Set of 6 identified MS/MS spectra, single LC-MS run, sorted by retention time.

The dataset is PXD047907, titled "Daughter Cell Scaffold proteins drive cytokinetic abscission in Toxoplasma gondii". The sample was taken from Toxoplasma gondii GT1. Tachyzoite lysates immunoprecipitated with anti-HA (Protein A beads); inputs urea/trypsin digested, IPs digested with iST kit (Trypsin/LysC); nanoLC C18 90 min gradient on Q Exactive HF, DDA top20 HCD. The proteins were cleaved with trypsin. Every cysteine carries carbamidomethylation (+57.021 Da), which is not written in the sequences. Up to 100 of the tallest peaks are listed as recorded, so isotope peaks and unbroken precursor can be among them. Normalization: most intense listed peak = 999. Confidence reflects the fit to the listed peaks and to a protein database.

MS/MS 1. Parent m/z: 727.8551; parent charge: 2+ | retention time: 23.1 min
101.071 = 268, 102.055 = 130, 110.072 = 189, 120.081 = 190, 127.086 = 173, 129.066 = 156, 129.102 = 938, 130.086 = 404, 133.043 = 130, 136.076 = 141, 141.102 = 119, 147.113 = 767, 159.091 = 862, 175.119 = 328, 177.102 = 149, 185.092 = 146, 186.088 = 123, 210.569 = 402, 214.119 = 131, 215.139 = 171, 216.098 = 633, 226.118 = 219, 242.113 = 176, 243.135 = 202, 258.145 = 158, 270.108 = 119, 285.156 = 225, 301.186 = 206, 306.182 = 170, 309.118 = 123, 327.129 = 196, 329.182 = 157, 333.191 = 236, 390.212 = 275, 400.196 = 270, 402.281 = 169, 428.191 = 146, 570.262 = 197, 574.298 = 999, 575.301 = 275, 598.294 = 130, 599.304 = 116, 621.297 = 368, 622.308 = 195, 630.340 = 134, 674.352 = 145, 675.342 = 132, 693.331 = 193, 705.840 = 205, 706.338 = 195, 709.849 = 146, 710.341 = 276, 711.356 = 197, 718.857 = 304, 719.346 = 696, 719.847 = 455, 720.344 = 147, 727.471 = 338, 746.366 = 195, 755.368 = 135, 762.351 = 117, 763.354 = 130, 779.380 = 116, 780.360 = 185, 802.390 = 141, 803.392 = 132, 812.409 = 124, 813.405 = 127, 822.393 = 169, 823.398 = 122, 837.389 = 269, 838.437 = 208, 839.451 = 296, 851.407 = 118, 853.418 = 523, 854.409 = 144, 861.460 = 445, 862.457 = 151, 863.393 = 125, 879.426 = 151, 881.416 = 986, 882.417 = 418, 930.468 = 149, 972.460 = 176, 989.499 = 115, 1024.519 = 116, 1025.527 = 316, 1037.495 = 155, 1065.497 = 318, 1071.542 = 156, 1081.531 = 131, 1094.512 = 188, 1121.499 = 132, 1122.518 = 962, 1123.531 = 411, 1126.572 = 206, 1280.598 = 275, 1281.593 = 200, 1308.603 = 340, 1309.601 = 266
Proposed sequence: RGASSFSSTPSGWK
Chance of being right: 0.99
Fragment matches: 574.298 is y_5 | 881.416 is b_9 | 1122.518 is b_12 | 129.102 is y_1-H2O | 159.091 is Imm-W | 147.113 is y_1 | 719.346 is parent-NH3++ | 216.098 is GAS internal | 853.418 is a_9 | 719.847 is parent-NH3++ 13C | 882.417 is b_9 13C | 1123.531 is b_12 13C | 130.086 is y_1-NH3 | 621.297 is y_12++ | 1308.603 is b_13 | 1065.497 is b_11 | 718.857 is parent-H2O++ | 1280.598 is y_13-H2O | 390.212 is y_3 | 575.301 is y_5 13C | 1309.601 is b_13 13C | 333.191 is y_2 | 1281.593 is y_13-H2O 13C | 693.331 is b_7 | 120.081 is Imm-F | 780.360 is b_8 | 242.113 is PSG internal | 1037.495 is a_11 | 720.344 is parent-NH3++ 13C2 | 428.191 is PSGW internal | 675.342 is y_6 | 863.393 is b_9-H2O | 762.351 is b_8-H2O

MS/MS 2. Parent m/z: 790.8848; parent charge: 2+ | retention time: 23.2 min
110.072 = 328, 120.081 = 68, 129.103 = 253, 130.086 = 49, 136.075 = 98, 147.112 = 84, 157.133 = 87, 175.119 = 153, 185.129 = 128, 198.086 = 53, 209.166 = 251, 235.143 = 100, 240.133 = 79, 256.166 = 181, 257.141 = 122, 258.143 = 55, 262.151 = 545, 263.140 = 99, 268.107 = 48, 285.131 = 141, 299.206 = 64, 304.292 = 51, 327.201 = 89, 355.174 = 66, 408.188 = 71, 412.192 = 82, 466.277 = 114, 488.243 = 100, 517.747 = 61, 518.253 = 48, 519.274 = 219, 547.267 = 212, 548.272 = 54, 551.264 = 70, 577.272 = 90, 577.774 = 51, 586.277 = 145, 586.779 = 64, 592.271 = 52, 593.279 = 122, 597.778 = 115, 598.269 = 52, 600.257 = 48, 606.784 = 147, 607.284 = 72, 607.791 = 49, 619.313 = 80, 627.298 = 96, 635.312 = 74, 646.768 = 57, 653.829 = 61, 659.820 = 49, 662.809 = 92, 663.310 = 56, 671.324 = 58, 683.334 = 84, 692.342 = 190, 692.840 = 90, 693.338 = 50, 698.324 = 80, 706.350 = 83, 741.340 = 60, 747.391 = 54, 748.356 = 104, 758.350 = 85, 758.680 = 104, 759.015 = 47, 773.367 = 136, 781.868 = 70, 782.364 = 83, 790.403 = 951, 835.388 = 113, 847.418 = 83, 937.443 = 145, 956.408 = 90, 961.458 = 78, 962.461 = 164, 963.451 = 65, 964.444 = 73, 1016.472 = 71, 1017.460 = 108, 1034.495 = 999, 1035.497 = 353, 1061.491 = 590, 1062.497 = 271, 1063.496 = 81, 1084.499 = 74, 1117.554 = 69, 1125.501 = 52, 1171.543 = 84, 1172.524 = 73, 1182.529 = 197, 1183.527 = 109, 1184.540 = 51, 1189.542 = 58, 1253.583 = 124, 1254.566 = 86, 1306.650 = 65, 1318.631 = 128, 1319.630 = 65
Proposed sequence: YVFHPGSTVGQCTK
Chance of being right: 0.99
Fragment matches: 1034.495 is y_10 | 1035.497 is y_10 13C | 110.072 is Imm-H | 129.103 is y_1-H2O | 519.274 is a_4 | 547.267 is b_4 | 692.342 is y_6 | 586.277 is y_11++ | 937.443 is y_9 | 1318.631 is y_12 | 593.279 is y_5 | 1017.460 is y_10-NH3 | 235.143 is a_2 | 263.140 is b_2 | 136.075 is Imm-Y | 577.272 is y_11-H2O++ | 683.334 is b_6-H2O | 1171.543 is y_11 | 147.112 is y_1 | 782.364 is parent-NH3++ | 240.133 is TVG-H2O internal | 408.188 is y_3 | 1016.472 is y_10-H2O | 781.868 is parent-H2O++ | 120.081 is Imm-F | 1319.630 is y_12 13C | 586.779 is y_11++ 13C | 517.747 is y_10++ | 258.143 is TVG internal | 548.272 is b_4 13C | 577.774 is y_11-H2O++ 13C | 659.820 is y_12++ | 130.086 is y_1-NH3 | 518.253 is y_10++ 13C

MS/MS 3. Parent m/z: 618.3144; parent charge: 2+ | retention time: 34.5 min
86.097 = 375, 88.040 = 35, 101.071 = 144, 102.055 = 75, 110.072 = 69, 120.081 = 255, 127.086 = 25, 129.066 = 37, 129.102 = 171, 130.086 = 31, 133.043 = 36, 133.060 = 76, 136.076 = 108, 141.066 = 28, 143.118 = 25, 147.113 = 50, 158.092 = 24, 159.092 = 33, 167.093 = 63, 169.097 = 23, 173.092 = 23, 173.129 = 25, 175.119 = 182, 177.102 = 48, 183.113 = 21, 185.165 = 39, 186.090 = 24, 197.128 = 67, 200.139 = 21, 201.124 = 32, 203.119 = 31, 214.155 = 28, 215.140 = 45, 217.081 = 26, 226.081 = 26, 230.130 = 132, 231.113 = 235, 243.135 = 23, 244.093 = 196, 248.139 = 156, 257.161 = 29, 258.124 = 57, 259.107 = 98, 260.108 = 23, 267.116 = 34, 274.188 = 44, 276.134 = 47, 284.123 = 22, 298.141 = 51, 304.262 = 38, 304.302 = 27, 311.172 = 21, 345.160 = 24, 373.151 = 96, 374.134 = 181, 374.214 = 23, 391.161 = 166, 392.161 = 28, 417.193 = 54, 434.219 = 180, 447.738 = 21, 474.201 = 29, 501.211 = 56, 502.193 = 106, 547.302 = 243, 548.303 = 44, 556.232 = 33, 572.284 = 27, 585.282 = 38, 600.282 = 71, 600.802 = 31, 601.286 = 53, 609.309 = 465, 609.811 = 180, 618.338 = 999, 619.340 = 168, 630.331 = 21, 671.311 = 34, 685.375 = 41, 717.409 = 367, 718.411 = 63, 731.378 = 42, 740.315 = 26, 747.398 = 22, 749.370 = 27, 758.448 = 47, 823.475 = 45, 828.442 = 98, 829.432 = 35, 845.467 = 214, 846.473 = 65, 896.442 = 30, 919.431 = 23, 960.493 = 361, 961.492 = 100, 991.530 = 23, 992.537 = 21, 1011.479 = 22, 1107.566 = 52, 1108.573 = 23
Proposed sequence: QFDQVALCVR
Chance of being right: 0.99
Fragment matches: 609.309 is parent-H2O++ | 86.097 is Imm-L/I | 717.409 is y_6 | 960.493 is y_8 | 120.081 is Imm-F | 547.302 is y_4 | 845.467 is y_7 | 244.093 is DQ internal | 175.119 is y_1 | 374.134 is b_3-NH3 | 609.811 is parent-H2O++ 13C | 434.219 is y_3 | 391.161 is b_3 | 248.139 is a_2 | 101.071 is a_1 | 502.193 is b_4-NH3 | 961.492 is y_8 13C | 259.107 is b_2-NH3 | 828.442 is y_7-NH3 | 373.151 is b_3-H2O | 600.282 is b_5-H2O | 846.473 is y_7 13C | 718.411 is y_6 13C | 258.124 is b_2-H2O | 501.211 is b_4-H2O | 417.193 is y_3-NH3 | 601.286 is b_5-H2O 13C | 1107.566 is y_9 | 276.134 is b_2 | 274.188 is y_2 | 548.303 is y_4 13C | 133.043 is Imm-C(cam) | 88.040 is Imm-D | 671.311 is b_6-H2O | 257.161 is y_2-NH3 | 392.161 is b_3 13C | 345.160 is ALC internal | 158.092 is y_1-NH3 | 260.108 is CV internal | 1108.573 is y_9 13C

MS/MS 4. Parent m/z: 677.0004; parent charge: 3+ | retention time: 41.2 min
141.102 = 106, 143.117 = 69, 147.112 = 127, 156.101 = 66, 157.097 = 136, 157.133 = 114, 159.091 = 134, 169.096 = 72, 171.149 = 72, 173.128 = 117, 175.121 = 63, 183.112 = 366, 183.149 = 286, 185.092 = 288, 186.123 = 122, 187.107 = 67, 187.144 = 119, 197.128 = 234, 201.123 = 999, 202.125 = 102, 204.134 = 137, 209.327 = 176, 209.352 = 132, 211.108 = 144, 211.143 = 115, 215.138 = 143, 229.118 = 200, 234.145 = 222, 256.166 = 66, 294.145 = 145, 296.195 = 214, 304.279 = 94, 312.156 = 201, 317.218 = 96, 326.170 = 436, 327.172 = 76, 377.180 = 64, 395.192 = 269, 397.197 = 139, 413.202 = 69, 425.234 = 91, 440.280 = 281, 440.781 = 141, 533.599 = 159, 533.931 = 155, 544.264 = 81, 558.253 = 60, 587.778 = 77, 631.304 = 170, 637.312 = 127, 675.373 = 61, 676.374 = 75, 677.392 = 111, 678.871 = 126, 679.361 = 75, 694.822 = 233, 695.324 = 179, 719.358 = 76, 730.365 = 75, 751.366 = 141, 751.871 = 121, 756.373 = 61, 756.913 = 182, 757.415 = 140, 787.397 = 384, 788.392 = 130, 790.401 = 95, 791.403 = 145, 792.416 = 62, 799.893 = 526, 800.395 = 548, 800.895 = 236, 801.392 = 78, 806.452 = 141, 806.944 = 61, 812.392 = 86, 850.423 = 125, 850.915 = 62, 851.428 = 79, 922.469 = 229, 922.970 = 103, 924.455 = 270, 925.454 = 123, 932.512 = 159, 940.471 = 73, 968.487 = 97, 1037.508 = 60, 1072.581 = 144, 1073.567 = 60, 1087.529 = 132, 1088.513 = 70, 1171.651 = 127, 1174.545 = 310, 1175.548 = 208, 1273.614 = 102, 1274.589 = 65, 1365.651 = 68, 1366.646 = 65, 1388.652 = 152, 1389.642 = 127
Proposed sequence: EVTTPLDVSYHGVSFYSK
Chance of being right: 0.99
Fragment matches: 201.123 is a_2 | 800.395 is y_14++ 13C | 799.893 is y_14++ | 326.170 is PLD internal | 787.397 is y_7 | 1174.545 is y_10 | 924.455 is y_8 | 800.895 is y_14++ 13C2 | 694.822 is y_12++ | 234.145 is y_2 | 1175.548 is y_10 13C | 312.156 is b_3-H2O | 229.118 is b_2 | 695.324 is y_12++ 13C | 631.304 is y_5 | 1388.652 is y_12 | 211.108 is b_2-H2O | 751.366 is y_13++ | 1087.529 is y_9 | 147.112 is y_1 | 637.312 is y_11++ | 850.423 is y_15++ | 925.454 is y_8 13C | 751.871 is y_13++ 13C | 202.125 is a_2 13C | 1273.614 is y_11 | 544.264 is y_9++ | 801.392 is y_14++ 13C3 | 587.778 is y_10++ | 327.172 is PLD internal 13C | 730.365 is y_6 | 413.202 is b_4-H2O | 756.373 is b_7

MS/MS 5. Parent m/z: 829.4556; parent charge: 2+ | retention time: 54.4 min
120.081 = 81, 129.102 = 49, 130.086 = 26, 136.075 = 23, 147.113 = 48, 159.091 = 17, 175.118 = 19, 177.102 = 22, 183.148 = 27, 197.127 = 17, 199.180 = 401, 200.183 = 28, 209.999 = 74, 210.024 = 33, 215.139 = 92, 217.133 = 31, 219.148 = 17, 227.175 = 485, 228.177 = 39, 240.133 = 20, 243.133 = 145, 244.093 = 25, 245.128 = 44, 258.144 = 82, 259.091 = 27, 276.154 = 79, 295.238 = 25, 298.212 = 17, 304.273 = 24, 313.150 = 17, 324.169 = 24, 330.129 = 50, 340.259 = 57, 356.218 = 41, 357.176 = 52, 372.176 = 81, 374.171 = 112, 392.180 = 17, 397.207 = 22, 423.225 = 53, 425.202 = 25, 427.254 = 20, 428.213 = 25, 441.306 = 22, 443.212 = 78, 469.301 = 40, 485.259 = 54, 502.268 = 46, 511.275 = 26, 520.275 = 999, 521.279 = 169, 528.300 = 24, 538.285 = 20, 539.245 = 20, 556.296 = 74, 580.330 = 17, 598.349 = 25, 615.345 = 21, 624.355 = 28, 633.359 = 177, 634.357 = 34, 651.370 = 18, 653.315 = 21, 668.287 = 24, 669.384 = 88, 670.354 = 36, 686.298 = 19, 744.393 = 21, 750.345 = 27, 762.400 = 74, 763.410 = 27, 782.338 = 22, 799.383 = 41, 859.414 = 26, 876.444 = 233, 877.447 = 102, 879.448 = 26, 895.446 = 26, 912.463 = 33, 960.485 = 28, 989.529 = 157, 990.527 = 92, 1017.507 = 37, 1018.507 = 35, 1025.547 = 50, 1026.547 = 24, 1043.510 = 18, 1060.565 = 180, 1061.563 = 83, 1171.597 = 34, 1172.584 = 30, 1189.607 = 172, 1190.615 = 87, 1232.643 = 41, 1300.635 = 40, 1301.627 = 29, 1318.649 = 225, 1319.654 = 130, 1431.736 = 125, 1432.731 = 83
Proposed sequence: LLIEEALNELPFEK
Chance of being right: 0.99
Fragment matches: 520.275 is y_4 | 227.175 is b_2 | 199.180 is a_2 | 876.444 is y_7 | 1318.649 is y_11 | 1060.565 is y_9 | 633.359 is y_5 | 1189.607 is y_10 | 521.279 is y_4 13C | 989.529 is y_8 | 243.133 is IE internal | 1319.654 is y_11 13C | 1431.736 is y_12 | 374.171 is PFE internal | 877.447 is y_7 13C | 990.527 is y_8 13C | 215.139 is IE-CO internal | 669.384 is b_6 | 1190.615 is y_10 13C | 1061.563 is y_9 13C | 1432.731 is y_12 13C | 258.144 is y_2-H2O | 372.176 is IEE internal | 120.081 is Imm-F | 276.154 is y_2 | 443.212 is IEEA internal | 762.400 is y_6 | 340.259 is b_3 | 485.259 is LIEE internal | 423.225 is y_3 | 357.176 is LNE internal | 330.129 is EEA internal | 1025.547 is b_9 | 129.102 is y_1-H2O | 147.113 is y_1 | 502.268 is y_4-H2O | 245.128 is PF internal | 356.218 is LIE internal | 1300.635 is y_11-H2O | 469.301 is b_4 | 228.177 is b_2 13C | 1171.597 is y_10-H2O | 634.357 is y_5 13C | 217.133 is PF-CO internal | 1172.584 is y_10-NH3 | 200.183 is a_2 13C | 259.091 is EE internal | 763.410 is y_6 13C | 130.086 is y_1-NH3 | 859.414 is y_7-NH3 | 428.213 is EALN internal | 598.349 is b_5 | 244.093 is NE internal | 1026.547 is b_9 13C | 441.306 is a_4 | 744.393 is y_6-H2O | 615.345 is y_5-H2O | 651.370 is b_6-H2O | 580.330 is b_5-H2O

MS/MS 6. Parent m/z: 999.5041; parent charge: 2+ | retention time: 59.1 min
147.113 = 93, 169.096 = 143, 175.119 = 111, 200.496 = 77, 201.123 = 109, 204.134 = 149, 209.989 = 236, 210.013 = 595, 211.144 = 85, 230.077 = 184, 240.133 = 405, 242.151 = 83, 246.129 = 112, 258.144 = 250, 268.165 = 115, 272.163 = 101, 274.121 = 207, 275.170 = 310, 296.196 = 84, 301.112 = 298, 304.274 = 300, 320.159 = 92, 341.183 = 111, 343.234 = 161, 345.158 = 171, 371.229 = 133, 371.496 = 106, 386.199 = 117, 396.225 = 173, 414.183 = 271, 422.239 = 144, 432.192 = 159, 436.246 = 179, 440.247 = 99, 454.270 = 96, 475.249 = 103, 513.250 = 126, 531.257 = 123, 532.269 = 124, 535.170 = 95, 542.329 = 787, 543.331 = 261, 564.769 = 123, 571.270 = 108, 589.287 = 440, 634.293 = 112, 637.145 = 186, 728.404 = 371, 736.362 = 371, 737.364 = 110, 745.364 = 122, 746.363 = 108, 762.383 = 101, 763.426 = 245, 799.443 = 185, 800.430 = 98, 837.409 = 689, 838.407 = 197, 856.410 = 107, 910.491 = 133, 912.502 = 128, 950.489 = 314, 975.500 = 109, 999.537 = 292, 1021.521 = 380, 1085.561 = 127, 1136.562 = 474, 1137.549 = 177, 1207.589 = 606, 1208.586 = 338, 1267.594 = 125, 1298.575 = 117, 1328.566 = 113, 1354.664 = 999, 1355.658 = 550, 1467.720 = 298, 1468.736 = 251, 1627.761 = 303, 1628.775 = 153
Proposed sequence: VSALCIFADAITFGGAEAGK
Chance of being right: 0.99
Fragment matches: 1354.664 is y_14 | 837.409 is y_9 | 1207.589 is y_13 | 1355.658 is y_14 13C | 1136.562 is y_12 | 589.287 is y_7 | 240.133 is b_3-H2O | 1021.521 is y_11 | 736.362 is y_8 | 1208.586 is y_13 13C | 950.489 is y_10 | 275.170 is y_3 | 1627.761 is y_16 | 1467.720 is y_15 | 258.144 is b_3 | 274.121 is LC internal | 838.407 is y_9 13C | 345.158 is ALC internal | 343.234 is a_4 | 432.192 is SALC internal | 1628.775 is y_16 13C | 204.134 is y_2 | 169.096 is b_2-H2O | 371.229 is b_4 | 513.250 is b_5-H2O | 532.269 is y_6 | 531.257 is b_5 | 386.199 is y_4-H2O | 737.364 is y_8 13C | 571.270 is y_7-H2O | 475.249 is y_5 | 147.113 is y_1